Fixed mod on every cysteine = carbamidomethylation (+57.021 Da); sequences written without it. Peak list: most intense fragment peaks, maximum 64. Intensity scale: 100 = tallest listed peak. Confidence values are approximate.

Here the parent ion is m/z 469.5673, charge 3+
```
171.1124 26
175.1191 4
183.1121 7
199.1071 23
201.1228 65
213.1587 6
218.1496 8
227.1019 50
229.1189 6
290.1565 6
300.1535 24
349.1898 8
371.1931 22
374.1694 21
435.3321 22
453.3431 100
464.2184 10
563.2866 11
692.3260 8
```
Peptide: DLPEFIEVDMAK (prob. 0.99)
PTMs: none
Theoretical neutral mass: 1405.6799 Da
Backbone bonds with an ion: 6 of 11
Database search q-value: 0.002
Species: Pseudomonas aeruginosa
Peak labels: 218.15 [y2]; 349.19 [y3]; 464.22 [y4]; 563.29 [y5]; 692.33 [y6]; 229.12 [b2]; 201.12 [a2]; 374.17 [internal PEF]

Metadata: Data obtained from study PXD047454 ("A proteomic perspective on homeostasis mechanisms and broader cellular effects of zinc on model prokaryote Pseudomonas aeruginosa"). The analysed material came from Pseudomonas aeruginosa PAO1. Sample conditions: material: cells; medium: M9 minimal medium; time: 16 h (mid-log phase). Proteins were digested with trypsin. MS instrument: Q Exactive.